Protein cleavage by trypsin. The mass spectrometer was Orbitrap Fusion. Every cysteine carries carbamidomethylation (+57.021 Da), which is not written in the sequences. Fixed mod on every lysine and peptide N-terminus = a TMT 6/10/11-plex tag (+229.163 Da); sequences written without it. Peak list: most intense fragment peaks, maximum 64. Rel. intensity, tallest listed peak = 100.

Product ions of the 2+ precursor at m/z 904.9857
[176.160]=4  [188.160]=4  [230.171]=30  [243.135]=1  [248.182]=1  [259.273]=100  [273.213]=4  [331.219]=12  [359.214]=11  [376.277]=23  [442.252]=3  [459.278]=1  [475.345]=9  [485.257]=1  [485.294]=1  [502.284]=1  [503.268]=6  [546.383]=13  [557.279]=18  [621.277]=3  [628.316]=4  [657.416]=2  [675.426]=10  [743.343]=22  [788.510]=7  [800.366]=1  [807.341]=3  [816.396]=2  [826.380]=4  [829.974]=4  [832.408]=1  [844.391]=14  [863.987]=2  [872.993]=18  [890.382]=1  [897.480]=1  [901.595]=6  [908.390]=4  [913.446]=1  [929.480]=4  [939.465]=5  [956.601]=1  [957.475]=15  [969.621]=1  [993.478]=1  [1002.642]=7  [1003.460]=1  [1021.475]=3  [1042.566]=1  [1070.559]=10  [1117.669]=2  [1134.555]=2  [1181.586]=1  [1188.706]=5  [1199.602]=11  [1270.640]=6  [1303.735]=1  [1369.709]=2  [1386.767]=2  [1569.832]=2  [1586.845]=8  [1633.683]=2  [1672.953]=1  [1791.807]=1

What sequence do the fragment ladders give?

The 2+ precursor ion, m/z 904.9857, has neutral mass 1807.957 Da.

y series, reading in from the C-terminus, initial value water plus a proton (19.018):
y1 376.277: +357.259 = K(+229.16)
y2 475.345: +99.068 = V
y3 546.383: +71.038 = A
y4 675.426: +129.043 = E
y5 788.510: +113.084 = L/I
y6 901.595: +113.085 = L/I
y7 1002.642: +101.047 = T
y8 1117.669: +115.027 = D
y9 1188.706: +71.037 = A
y10 1303.735: +115.029 = D
Remainder from the last y ion to MH+: 505.23 = tentatively E + M(+15.99), after taking off the terminal +229.16, order unknown

b-ion ladder, read starting at the N-terminus, from a single proton (1.007):
b1 359.214: +358.207 = E with the terminal +229.16
b3 621.277: +262.063 = tentatively D + M(+15.99), or M + M, order unknown
b 807.341: +186.064 = tentatively W, or A + D, or E + G, order unknown
b 908.390: +101.049 = T
b 1021.475: +113.085 = L/I
b 1134.555: +113.080 = L/I

b 359.214 plus y 1303.735 differs from the neutral mass plus two protons by 147.02 = M(+15.99)

The matched peptide reads EM(ox)DADTLIEAVK and has a calculated mass of 1807.964 Da. The ladders do not distinguish L from I.

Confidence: high
Interpreted peaks:
230.171: tag ion
331.219: a1
359.214: b1
376.277: y1
442.252: b2-CH4SO
475.345: y2
546.383: y3
557.279: b3-CH4SO
621.277: b3
628.316: b4-CH4SO
657.416: y4-H2O
675.426: y4
743.343: b5-CH4SO
788.510: y5
807.341: b5
844.391: b6-CH4SO
872.993: parent-CH4SO²⁺
890.382: b6-H2O
901.595: y6
908.390: b6
957.475: b7-CH4SO
993.478: a7
1002.642: y7
1003.460: b7-H2O
1021.475: b7
1070.559: b8-CH4SO
1117.669: y8
1134.555: b8
1188.706: y9
1199.602: b9-CH4SO
1270.640: b10-CH4SO
1303.735: y10
1369.709: b11-CH4SO
1386.767: y11-CH4SO